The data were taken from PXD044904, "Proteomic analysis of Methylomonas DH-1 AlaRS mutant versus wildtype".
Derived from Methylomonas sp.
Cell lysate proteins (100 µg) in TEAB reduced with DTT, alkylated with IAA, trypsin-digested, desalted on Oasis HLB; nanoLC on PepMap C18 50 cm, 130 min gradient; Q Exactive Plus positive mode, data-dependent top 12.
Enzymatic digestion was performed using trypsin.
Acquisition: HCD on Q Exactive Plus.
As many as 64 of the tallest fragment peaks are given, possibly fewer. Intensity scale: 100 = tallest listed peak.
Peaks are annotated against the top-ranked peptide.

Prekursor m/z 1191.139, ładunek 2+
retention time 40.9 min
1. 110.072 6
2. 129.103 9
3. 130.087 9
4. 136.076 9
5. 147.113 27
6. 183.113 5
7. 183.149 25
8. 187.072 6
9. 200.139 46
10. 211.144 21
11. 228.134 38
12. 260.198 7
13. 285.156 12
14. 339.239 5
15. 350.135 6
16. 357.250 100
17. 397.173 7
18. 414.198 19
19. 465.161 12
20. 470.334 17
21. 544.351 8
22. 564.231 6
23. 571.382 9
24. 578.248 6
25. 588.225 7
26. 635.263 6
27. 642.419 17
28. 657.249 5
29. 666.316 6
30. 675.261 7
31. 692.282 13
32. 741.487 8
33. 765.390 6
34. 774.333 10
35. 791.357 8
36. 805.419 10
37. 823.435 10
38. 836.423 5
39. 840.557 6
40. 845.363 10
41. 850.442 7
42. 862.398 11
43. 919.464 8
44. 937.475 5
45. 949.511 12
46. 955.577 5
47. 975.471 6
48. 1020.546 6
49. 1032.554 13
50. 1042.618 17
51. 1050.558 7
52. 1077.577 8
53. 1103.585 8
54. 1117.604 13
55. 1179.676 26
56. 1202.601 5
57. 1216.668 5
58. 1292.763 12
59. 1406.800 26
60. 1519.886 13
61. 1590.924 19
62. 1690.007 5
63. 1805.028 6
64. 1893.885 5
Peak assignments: 357.250 is y3 | 200.139 is a2 | 228.134 is b2 | 147.113 is y1 | 1406.800 is y13 | 1179.676 is y11 | 183.149 is int LP-CO | 211.144 is int LP | 1590.924 is y15 | 414.198 is b4 | 470.334 is y4 | 1042.618 is y10 | 642.419 is y6 | 1519.886 is y14 | 692.282 is b6 | 465.161 is int GEYD | 1292.763 is y12 | 285.156 is b3 | 862.398 is b8 | 774.333 is b7-NH3 | 845.363 is b8-NH3 | 136.076 is imm. Y | 571.382 is y5 | 129.103 is y1-H2O | 130.087 is y1-NH3 | 791.357 is b7 | 741.487 is y7 | 1077.577 is y20²⁺ | 397.173 is b4-NH3 | 260.198 is y2 | 675.261 is b6-NH3 | 1805.028 is y17 | 840.557 is y8 | 350.135 is int GEY | 187.072 is int GE | 110.072 is imm. H | 975.471 is b9 | 955.577 is y9 | 339.239 is y3-H2O | 1202.601 is b11
Leading candidate: NIGEYDVAINLHSDVVATLPIK
How sure: almost certain, 99%
Modified residues: none; Chemical formula: C107H173N27O34; Monoisotopic mass: 2380.2638 Da; Intensity explained: 78%; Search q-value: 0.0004; Measured neutral mass: 2380.263 Da